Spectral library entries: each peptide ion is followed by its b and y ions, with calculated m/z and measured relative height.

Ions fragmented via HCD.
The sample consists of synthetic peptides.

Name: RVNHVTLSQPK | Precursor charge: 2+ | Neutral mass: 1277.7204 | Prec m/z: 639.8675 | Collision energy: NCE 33
'147.1128','27' [y1];
'244.1656','100' [y2];
'354.2010','12' [b6++];
'410.7430','8' [b7++];
'454.2591','6' [b8++];
'507.2786','5' [b4];
'518.2883','10' [b9++];
'572.3402','7' [y5];
'606.3470','9' [b5];
'707.3947','6' [b6];
'820.4788','10' [b7];
'907.5108','11' [b8];
'1035.5695','63' [b9]
END

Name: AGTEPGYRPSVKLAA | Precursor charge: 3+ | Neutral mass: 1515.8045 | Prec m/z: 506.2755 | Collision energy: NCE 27
'129.0659','4' [b2];
'161.0921','2' [y2];
'230.1135','7' [b3];
'274.1761','2' [y3];
'343.2158','1' [y7++];
'359.1561','3' [b4];
'402.2711','1' [y4];
'416.7010','1' [b8++];
'421.2664','1' [y8++];
'501.3395','1' [y5];
'502.7980','1' [y9++];
'531.3087','5' [y10++];
'579.8351','100' [y11++];
'622.3251','1' [b12++];
'644.3564','8' [y12++];
'678.8671','1' [b13++];
'685.4243','1' [y7];
'694.8802','5' [y13++];
'714.3857','2' [b14++];
'723.3910','7' [y14++];
'1061.6102','1' [y10];
'1158.6630','1' [y11]
END

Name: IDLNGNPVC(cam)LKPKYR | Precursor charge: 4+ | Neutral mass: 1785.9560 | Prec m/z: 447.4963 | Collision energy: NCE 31
'175.1190','8' [y1];
'229.1183','25' [b2];
'282.1686','7' [y4++];
'338.1823','5' [y2];
'342.2024','5' [b3];
'346.2161','4' [y5++];
'387.5585','39' [y9+++];
'402.7581','2' [y6++];
'456.2453','4' [b4];
'466.2773','2' [y3];
'482.7735','88' [y7++];
'513.2667','7' [b5];
'520.2889','2' [y13+++];
'532.3077','34' [y8++];
'538.2887','1' [b14+++];
'563.3300','67' [y4];
'580.8340','100' [y9++];
'627.3097','11' [b6];
'637.8555','6' [y10++];
'666.3663','14' [y11++];
'691.4250','20' [y5];
'723.3878','17' [y12++];
'804.5090','12' [y6];
'964.5397','15' [y7];
'1063.6082','3' [y8];
'1160.6609','3' [y9]
END

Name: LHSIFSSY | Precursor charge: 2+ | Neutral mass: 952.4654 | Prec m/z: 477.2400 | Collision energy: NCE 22
'182.0812','100' [y1];
'251.1503','7' [b2];
'269.1132','50' [y2];
'299.6710','1' [b5++];
'338.1823','4' [b3];
'343.1870','1' [b6++];
'356.1452','10' [y3];
'386.7030','3' [b7++];
'451.2664','9' [b4];
'503.2137','3' [y4];
'598.3348','26' [b5];
'685.3668','30' [b6];
'703.3297','1' [y6];
'772.3988','41' [b7]
END

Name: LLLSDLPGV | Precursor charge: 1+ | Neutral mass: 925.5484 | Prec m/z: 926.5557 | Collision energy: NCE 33
'118.0863','1' [y1];
'175.1077','2' [y2];
'227.1754','79' [b2];
'272.1605','100' [y3];
'340.2595','27' [b3];
'385.2445','15' [y4];
'427.2915','6' [b4];
'542.3184','62' [b5];
'655.4025','6' [b6];
'700.3876','1' [y7];
'752.4553','1' [b7];
'809.4767','1' [b8]
END